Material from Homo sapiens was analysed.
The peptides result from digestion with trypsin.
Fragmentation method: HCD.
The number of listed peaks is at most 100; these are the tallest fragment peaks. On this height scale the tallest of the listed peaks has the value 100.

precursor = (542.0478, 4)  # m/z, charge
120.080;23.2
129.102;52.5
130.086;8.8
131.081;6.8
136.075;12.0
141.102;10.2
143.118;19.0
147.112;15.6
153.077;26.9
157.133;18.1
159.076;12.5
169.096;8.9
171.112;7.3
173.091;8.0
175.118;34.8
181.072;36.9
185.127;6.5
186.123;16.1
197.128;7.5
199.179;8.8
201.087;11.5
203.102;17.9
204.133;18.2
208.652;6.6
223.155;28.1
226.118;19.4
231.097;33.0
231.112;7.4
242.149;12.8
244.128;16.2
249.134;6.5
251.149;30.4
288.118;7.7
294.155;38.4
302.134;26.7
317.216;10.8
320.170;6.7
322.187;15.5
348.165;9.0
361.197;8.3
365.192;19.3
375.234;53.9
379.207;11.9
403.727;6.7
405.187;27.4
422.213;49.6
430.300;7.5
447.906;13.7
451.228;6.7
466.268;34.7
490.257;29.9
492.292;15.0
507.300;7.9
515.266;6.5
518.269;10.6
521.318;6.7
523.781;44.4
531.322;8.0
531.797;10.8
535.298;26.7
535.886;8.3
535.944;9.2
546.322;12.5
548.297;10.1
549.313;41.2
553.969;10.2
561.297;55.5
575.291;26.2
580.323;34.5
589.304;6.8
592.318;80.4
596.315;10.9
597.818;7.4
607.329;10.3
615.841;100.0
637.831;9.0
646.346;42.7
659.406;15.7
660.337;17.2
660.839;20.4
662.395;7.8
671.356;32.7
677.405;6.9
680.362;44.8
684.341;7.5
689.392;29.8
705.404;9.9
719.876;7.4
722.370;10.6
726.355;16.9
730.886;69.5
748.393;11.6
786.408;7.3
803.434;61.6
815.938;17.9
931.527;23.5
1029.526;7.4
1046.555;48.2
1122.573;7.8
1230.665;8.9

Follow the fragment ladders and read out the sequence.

A precursor at m/z 542.0478 with charge 4+ means a neutral mass of 2164.162 Da.

y ladder, read from the C-terminal end, beginning with water plus a proton (19.018):
y1 175.118: +156.100 = R
y3 375.234: +200.116 = possibly L/I + S, or T + V (order not shown)
y4 490.257: +115.023 = D
y5 561.297: +71.040 = A
y6 689.392: +128.095 = K
y7 803.434: +114.042 = N
y8 931.527: +128.093 = K
y9 1046.555: +115.028 = D
y11 1230.665: +184.110 = possibly A + L/I (order not shown)
Gap from the last y ion to MH+: 934.50 = a gap that this step does not resolve

b series, read from the N-terminus, beginning at a proton (1.007):
b1 181.072: +180.065 = H with the terminal +43.01
b2 294.155: +113.083 = L/I
b3 365.192: +71.037 = A
b4 422.213: +57.021 = G
b5 535.298: +113.085 = L/I
b6 592.318: +57.020 = G
b7 705.404: +113.086 = L/I

The complement of y 1230.665 lies 230.11 from b 705.404: possibly E + T, or M + V (order not shown)

Sequence with mass gaps: [Carbamyl]-HLAGLGL[230.11 Da][184.110 Da]DKNKAD[200.116 Da]R. Mass does not tell L from I, so L stands for either.

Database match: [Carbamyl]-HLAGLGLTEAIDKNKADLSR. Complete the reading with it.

230.11 Da is TE, whose residues add up to 230.090.
184.110 Da is AI, whose residues add up to 184.121.
200.116 Da is LS, whose residues add up to 200.116.
Peptide mass: 2164.160 Da (calculated).

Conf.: 99%
Fragment ions: 143.118: int GL-28; 153.077: a1; 157.133: int LA-28; 171.112: int GL; 173.091: int EA-28; 175.118: y1; 181.072: b1; 185.127: int LA; 201.087: int EA; 203.102: int TE-28; 231.097: int TE; 242.149: int LAG; 244.128: int DK; 294.155: b2; 302.134: int TEA; 365.192: b3; 375.234: y3; 403.727: b8(2+); 422.213: b4; 466.268: y8(2+); 490.257: y4; 507.300: a5; 515.266: y9-17(2+); 523.781: y9(2+); 535.298: b5; 561.297: y5; 580.323: y10(2+); 592.318: b6; 607.329: y11-17(2+); 615.841: y11(2+); 671.356: y12-18(2+); 677.405: a7; 680.362: y12(2+); 689.392: y6; 705.404: b7; 722.370: y13-17(2+); 730.886: y13(2+); 786.408: y7-17; 803.434: y7; 815.938: y15(2+); 931.527: y8; 1029.526: y9-17; 1046.555: y9; 1230.665: y11